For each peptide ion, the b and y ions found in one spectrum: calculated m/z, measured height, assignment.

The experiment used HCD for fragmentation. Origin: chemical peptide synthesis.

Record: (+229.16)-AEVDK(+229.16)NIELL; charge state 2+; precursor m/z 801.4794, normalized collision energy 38
1301.75 (Intensität 0.040) y9
1172.71 (Intensität 0.050) y8
1115.65 (Intensität 0.030) b6
1073.64 (Intensität 0.070) y7
1001.60 (Intensität 0.020) b5
958.61 (Intensität 0.130) y6
735.93 (Intensität 0.250) b9^2
679.39 (Intensität 1.000) b8^2
644.35 (Intensität 0.430) b4
614.87 (Intensität 0.300) b7^2
558.33 (Intensität 0.540) b6^2
529.32 (Intensität 0.090) b3
501.31 (Intensität 0.140) b5^2
487.31 (Intensität 0.020) y4
430.25 (Intensität 0.290) b2
301.21 (Intensität 0.180) b1
245.19 (Intensität 0.020) y2
132.10 (Intensität 0.010) y1

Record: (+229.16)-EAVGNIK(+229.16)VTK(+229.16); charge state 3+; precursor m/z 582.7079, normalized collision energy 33
700.38 (Intensität 0.220) b5
694.46 (Intensität 1.000) y9^2
685.92 (Intensität 0.170) b9^2
658.94 (Intensität 0.320) y8^2
635.40 (Intensität 0.430) b8^2
609.40 (Intensität 0.560) y7^2
585.87 (Intensität 0.810) b7^2
580.89 (Intensität 0.110) y6^2
576.39 (Intensität 0.590) y3
529.32 (Intensität 0.390) b3
523.87 (Intensität 0.240) y5^2
477.32 (Intensität 0.470) y2
467.33 (Intensität 0.500) y4^2
430.25 (Intensität 0.280) b2
376.28 (Intensität 0.560) y1
359.21 (Intensität 0.510) b1

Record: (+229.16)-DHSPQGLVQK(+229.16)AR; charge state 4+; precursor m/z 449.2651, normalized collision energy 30
656.90 (Intensität 0.050) y10^2
613.38 (Intensität 0.890) y9^2
569.29 (Intensität 0.480) b3
564.86 (Intensität 0.570) y8^2
540.65 (Intensität 0.030) b11^3
500.83 (Intensität 1.000) y7^2
482.26 (Intensität 0.430) b2
472.32 (Intensität 0.060) y6^2
438.27 (Intensität 0.130) y10^3
426.21 (Intensität 0.060) b6^2
415.77 (Intensität 0.120) y5^2
409.26 (Intensität 0.990) y9^3
397.70 (Intensität 0.100) b5^2
366.24 (Intensität 0.040) y4^2
345.20 (Intensität 0.180) b1
333.67 (Intensität 0.050) b4^2
285.15 (Intensität 0.270) b3^2
241.63 (Intensität 0.330) b2^2
175.12 (Intensität 0.090) y1

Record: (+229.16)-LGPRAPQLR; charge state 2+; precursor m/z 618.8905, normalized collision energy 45
949.58 (Intensität 0.030) b7
821.52 (Intensität 0.030) b6
653.43 (Intensität 0.040) b4
584.35 (Intensität 0.080) y5
513.31 (Intensität 0.100) y4
475.29 (Intensität 0.040) b7^2
400.28 (Intensität 0.170) b2
362.74 (Intensität 0.010) b5^2
343.25 (Intensität 0.190) b1
327.22 (Intensität 0.080) b4^2
288.20 (Intensität 0.100) y2
175.12 (Intensität 1.000) y1

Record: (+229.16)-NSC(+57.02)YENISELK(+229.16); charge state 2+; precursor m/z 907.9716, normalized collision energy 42
1197.54 (Intensität 0.040) b8
1110.51 (Intensität 0.110) b7
1061.60 (Intensität 0.030) y7
997.42 (Intensität 0.500) b6
932.56 (Intensität 0.040) y6
883.38 (Intensität 0.440) b5
818.52 (Intensität 0.080) y5
754.34 (Intensität 0.250) b4
705.43 (Intensität 0.360) y4
618.40 (Intensität 0.150) y3
591.28 (Intensität 0.670) b3
489.36 (Intensität 0.530) y2
431.25 (Intensität 0.480) b2
376.28 (Intensität 1.000) y1
344.21 (Intensität 0.910) b1

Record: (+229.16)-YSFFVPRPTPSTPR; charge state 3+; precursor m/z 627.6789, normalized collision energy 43
1008.56 (Intensität 0.020) y9
873.47 (Intensität 0.230) b5
774.40 (Intensität 0.740) b4
755.40 (Intensität 0.610) y7
754.91 (Intensität 0.030) b11^2
744.90 (Intensität 0.070) y13^2
711.39 (Intensität 0.210) b10^2
701.39 (Intensität 0.030) y12^2
662.87 (Intensität 0.100) b9^2
658.35 (Intensität 0.050) y6
627.33 (Intensität 1.000) b3
563.82 (Intensität 0.090) b7^2
557.30 (Intensität 0.340) y5
554.32 (Intensität 0.030) y10^2
504.78 (Intensität 0.090) y9^2
480.27 (Intensität 0.630) b2
460.25 (Intensität 0.050) y4
393.23 (Intensität 0.370) b1
378.21 (Intensität 0.110) y7^2
373.22 (Intensität 0.050) y3
279.16 (Intensität 0.060) y5^2
272.17 (Intensität 0.410) y2
175.12 (Intensität 0.620) y1

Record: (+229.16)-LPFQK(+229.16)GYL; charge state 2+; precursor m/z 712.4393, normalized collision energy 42
1081.62 (Intensität 0.610) y7
984.57 (Intensität 0.130) y6
837.50 (Intensität 0.190) y5
715.43 (Intensität 0.090) b4
709.44 (Intensität 0.280) y4
646.89 (Intensität 0.020) b7^2
587.38 (Intensität 0.090) b3
565.36 (Intensität 0.060) b6^2
541.32 (Intensität 0.020) y7^2
536.85 (Intensität 0.050) b5^2
440.31 (Intensität 0.070) b2
343.25 (Intensität 1.000) b1